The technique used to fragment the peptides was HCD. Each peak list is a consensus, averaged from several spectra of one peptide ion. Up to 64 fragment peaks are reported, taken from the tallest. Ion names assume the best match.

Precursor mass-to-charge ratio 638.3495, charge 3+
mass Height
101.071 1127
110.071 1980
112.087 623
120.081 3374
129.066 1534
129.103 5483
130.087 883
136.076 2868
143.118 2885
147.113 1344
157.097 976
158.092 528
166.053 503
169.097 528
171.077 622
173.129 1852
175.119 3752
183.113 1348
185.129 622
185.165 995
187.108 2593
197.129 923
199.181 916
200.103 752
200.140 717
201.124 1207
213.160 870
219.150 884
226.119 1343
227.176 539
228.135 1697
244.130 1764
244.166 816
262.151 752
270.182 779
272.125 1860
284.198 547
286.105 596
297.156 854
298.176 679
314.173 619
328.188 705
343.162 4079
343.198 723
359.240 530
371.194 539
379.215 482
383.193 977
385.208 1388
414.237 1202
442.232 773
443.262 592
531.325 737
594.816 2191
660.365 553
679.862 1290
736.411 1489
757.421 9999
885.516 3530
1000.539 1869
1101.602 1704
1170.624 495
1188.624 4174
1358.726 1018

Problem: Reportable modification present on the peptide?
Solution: Yes, formylation on K15.

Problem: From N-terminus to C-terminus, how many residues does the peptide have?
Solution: 18 residues long.

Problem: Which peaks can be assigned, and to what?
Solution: 757.42 = y6; 129.10 = int. GV-CO; 1188.62 = y10; 343.16 = b4; 175.12 = y1; 885.52 = y7; 594.82 = y10++; 1000.54 = y8; 272.13 = int. GVD; 173.13 = int. IS-CO; 244.13 = int. DK; 1101.60 = y9; 228.14 = b3; 129.07 = b2; 736.41 = y13++; 385.21 = int. DVLG; 183.11 = int. IS-H2O; 679.86 = y12++; 201.12 = int. IS; 414.24 = a5; 101.07 = a2; 1358.73 = y12; 185.17 = int. VL-CO; 383.19 = int. PEK[Formyl]; 157.10 = int. GV; 213.16 = int. VL; 270.18 = int. K[Formyl]L; 442.23 = b5; 262.15 = y2; 531.33 = y4; 200.14 = a3; 328.19 = int. DVL; 112.09 = R-NH3 immonium; 314.17 = int. VDV; 443.26 = y7++; 660.37 = y5; 284.20 = int. LGI; 371.19 = int. GVDV; 158.09 = y1-NH3; 1170.62 = y10-H2O; 379.22 = y6++

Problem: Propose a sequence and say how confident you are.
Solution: AGVDVLGISTDKPEK[Formyl]LSR (95%)

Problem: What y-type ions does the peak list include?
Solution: y1, y2, y4, y5, y6, y7, y8, y9, y10, y12 and y13.

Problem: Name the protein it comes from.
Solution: Peroxiredoxin Bcp (bcp, P0AE52), residues 63 to 80.

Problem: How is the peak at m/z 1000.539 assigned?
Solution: The ion at m/z 1000.539 is y8, corresponding to the last 8 residues (DKPEKLSR), charge 1+.

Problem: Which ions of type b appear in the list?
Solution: b2, b3, b4 and b5.